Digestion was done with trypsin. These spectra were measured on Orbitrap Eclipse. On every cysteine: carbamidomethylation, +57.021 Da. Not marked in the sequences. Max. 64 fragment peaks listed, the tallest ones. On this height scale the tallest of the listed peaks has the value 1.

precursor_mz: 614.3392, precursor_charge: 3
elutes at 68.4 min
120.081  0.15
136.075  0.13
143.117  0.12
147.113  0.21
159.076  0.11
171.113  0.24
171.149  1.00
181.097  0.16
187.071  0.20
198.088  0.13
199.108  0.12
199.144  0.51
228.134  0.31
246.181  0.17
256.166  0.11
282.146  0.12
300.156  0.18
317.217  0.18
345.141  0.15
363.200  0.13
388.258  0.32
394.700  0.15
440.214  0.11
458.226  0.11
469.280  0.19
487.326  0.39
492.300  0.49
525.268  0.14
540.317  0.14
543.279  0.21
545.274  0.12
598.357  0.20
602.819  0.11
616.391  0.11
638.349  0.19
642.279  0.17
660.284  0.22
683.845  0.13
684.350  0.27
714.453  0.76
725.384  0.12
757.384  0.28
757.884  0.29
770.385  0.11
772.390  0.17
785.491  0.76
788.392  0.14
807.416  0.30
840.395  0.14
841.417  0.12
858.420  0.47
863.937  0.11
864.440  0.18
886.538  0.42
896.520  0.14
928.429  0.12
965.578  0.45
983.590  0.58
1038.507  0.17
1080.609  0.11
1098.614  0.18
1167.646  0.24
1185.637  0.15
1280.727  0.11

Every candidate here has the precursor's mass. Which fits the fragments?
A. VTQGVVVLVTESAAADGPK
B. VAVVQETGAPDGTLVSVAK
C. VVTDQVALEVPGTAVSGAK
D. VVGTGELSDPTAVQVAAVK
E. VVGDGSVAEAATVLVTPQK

D. b and y ions matched: 1 for A, 4 for B, 3 for C, 16 for D and 3 for E.

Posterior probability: 0.99
Ions assigned:
a2 171.149
y8 785.491
y7 714.453
y10 983.590
b2 199.144
y10++ 492.300
b9 858.420
y10-H2O 965.578
y9 886.538
y5 487.326
y4 388.258
internal VQ 228.134
y12-H2O 1167.646
internal AV 171.113
y1 147.113
b6 543.279
y6-NH3 598.357
internal GE 187.071
b7-H2O 638.349
internal GEL 300.156
y3 317.217
y11 1098.614
y2 246.181
b11-H2O 1038.507
internal PT-H2O 181.097
y12 1185.637
internal GTGE 345.141
b6-H2O 525.268
internal GEL-H2O 282.146
b8-H2O 725.384
internal AV-CO 143.117
internal PT 199.108
y13-H2O 1280.727
internal GT 159.076
b3 256.166
y11-H2O 1080.609